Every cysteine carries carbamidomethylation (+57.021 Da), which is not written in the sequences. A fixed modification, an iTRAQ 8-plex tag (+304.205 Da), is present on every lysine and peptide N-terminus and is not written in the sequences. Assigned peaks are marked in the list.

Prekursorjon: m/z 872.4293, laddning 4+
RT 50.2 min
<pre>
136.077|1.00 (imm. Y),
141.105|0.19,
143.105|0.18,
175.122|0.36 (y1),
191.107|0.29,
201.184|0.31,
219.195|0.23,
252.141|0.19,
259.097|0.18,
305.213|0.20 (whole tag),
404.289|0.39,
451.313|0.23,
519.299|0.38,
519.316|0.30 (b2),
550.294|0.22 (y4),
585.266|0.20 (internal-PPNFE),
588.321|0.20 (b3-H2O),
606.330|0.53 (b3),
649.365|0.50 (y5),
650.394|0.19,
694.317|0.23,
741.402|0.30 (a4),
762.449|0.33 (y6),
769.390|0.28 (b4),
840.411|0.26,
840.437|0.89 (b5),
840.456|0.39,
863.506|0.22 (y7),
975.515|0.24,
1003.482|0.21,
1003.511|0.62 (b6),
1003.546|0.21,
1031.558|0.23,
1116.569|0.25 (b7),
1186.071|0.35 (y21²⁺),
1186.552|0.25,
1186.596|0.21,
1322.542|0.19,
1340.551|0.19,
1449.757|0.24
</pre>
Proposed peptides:
#1 VDSYAYLPPNFEHSIESDSPATIVVFER (high)
Molecular formula: C152[13C]7H236N37[15N]O50
Calculated monoisotopic mass: 3485.7298 Da
Share of listed intensity explained: 55%
Bonds covered: 11 of 27
Protein's organism: Arachis hypogaea
Neutral mass: 3485.688 Da
Order not fixed by the main ion series: V1-D2, P8-A21, V25-E27

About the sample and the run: Biological source: Arachis hypogaea. The sample: run type: fraction series; material: shell; extract: high-pH reversed-phase peptide fraction; itraq channels: mixed treatment conditions. Digestion: trypsin. Measurements were performed with TripleTOF 5600 as the instrument.